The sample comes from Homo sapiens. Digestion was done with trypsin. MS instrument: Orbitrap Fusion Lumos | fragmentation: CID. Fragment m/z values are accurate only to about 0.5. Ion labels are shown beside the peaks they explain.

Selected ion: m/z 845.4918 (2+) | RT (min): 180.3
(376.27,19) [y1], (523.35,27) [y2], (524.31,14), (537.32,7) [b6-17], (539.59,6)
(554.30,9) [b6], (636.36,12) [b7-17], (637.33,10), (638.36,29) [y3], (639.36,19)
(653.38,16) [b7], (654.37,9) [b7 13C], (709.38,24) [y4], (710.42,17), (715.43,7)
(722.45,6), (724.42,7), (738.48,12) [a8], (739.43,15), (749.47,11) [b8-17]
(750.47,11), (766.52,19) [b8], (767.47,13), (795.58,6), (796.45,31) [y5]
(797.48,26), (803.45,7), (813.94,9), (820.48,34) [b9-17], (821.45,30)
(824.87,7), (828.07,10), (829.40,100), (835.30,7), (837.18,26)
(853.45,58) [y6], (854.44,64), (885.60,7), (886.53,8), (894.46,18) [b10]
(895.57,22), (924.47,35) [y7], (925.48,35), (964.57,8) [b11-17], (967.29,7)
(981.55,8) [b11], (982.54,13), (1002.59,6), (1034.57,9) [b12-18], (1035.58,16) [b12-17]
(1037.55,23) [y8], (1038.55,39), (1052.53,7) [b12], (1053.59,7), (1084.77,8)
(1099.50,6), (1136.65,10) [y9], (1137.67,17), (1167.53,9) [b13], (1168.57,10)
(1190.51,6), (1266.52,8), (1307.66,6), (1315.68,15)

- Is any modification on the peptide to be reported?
  Yes, as follows: a TMT 6/10/11-plex tag on K15.

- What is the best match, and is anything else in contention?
  #1 VNVAGLVLAGSADFK[TMT6plex] - 0.99

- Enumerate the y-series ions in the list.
  y1, y2, y3, y4, y5, y6, y7, y8 and y9.

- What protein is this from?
  Eukaryotic peptide chain release factor subunit 1 (ETF1, P62495), residues 219 to 233.

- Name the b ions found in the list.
  b6, b7, b8, b10, b11, b12 and b13.